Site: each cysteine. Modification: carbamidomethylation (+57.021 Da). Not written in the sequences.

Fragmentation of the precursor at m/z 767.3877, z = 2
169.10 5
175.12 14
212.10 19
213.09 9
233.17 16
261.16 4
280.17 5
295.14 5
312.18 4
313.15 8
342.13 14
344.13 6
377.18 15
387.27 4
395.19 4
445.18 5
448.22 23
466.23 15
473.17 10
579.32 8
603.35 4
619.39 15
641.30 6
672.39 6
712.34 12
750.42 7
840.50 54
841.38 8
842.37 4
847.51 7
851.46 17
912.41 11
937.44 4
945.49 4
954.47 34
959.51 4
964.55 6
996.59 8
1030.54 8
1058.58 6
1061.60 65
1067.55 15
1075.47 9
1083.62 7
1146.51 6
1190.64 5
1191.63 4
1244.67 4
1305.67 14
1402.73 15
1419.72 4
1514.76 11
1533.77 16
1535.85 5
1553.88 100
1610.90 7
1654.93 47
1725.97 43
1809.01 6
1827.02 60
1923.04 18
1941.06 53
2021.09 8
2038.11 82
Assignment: MPDEPITFTDLVR
Reliability: very high
Modified residues: none | Calculated mass: 1532.7545 Da | Precursor error: +4.1 ppm | Explained intensity: 18% | Cleavages seen: 10 of 12 | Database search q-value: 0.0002 | Taxon: Streptomyces rimosus | Measured neutral mass: 1532.761 Da | Residues whose order the peaks leave open: T9-D10, L11-V12
Matched peaks: 175.12 = y1, 387.27 = y3, 603.35 = y5, 750.42 = y6, 851.46 = y7, 964.55 = y8, 1061.60 = y9, 1190.64 = y10, 1305.67 = y11, 1402.73 = y12, 344.13 = b3, 473.17 = b4, 445.18 = a4, 1533.77 = parent

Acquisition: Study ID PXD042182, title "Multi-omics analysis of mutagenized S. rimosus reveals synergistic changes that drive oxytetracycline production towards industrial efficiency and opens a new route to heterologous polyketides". The sample was sourced from Streptomyces rimosus subsp. rimosus. Sample conditions: material: cells. Enzyme used for proteolysis: trypsin. The measurements were made on Q Exactive HF. Peaks come from MaxQuant's processed lists, in which most multiply charged fragments are given as 1+.